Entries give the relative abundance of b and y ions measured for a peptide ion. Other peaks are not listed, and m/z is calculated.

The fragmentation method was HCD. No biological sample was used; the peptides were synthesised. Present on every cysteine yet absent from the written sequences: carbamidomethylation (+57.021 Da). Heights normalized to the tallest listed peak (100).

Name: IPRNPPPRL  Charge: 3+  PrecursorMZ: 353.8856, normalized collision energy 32
132.102 / 12% y1
290.184 / 4% y5^2
367.245 / 3% b3
385.256 / 24% y3
425.256 / 3% y7^2
473.783 / 100% y8^2
481.288 / 21% b4
482.309 / 25% y4
579.361 / 31% y5
693.404 / 12% y6

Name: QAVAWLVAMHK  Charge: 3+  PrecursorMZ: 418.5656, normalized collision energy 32
147.113 / 49% y1
200.103 / 6% b2
243.628 / 8% y4^2
284.172 / 80% y2
293.163 / 8% y5^2
299.171 / 15% b3
370.208 / 41% b4
415.212 / 25% y3
442.744 / 6% y7^2
478.263 / 9% y8^2
486.249 / 100% y4
556.288 / 13% b5
563.315 / 9% y10^2
585.318 / 100% y5
698.402 / 44% y6
884.481 / 9% y7
955.518 / 6% y8

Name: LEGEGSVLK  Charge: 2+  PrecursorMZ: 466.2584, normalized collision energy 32
147.113 / 16% y1
243.134 / 28% b2
260.197 / 16% y2
300.155 / 4% b3
359.265 / 6% y3
446.297 / 2% y4
503.319 / 14% y5
632.361 / 4% y6
689.383 / 100% y7
818.425 / 43% y8

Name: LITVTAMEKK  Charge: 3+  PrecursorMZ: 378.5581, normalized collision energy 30
147.113 / 10% y1
227.175 / 13% b2
268.149 / 1% y4^2
275.208 / 29% y2
303.668 / 1% y5^2
328.223 / 2% b3
354.191 / 8% y6^2
403.726 / 4% y7^2
404.250 / 10% y3
454.250 / 5% y8^2
510.792 / 1% y9^2
535.291 / 21% y4
606.328 / 24% y5
707.376 / 100% y6
806.444 / 15% y7
907.492 / 9% y8

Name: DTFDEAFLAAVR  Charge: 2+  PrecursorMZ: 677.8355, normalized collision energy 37
175.119 / 42% y1
217.082 / 40% b2
274.187 / 13% y2
345.224 / 25% y3
364.150 / 11% b3
416.262 / 49% y4
479.177 / 9% b4
529.346 / 56% y5
608.220 / 2% b5
676.414 / 93% y6
679.257 / 2% b6
747.451 / 100% y7
876.494 / 74% y8
991.521 / 94% y9
1138.589 / 32% y10

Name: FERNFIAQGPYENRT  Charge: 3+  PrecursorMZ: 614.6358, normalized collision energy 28
120.066 / 1% y1
274.135 / 1% b4^2
276.167 / 3% y2
277.118 / 1% b2
341.661 / 3% y5^2
347.669 / 11% b5^2
390.210 / 78% y3
404.211 / 9% b6^2
418.698 / 32% y7^2
433.219 / 7% b3
439.730 / 5% b7^2
482.728 / 8% y8^2
503.759 / 4% b8^2
519.252 / 30% y4
532.270 / 9% b9^2
547.262 / 7% b4
580.796 / 1% b10^2
682.315 / 32% y5
694.331 / 48% b5
779.368 / 75% y6
783.395 / 2% y13^2
807.415 / 42% b6
836.390 / 100% y7
847.916 / 1% y14^2
878.452 / 45% b7
964.448 / 24% y8
1006.510 / 28% b8
1035.485 / 27% y9
1063.532 / 26% b9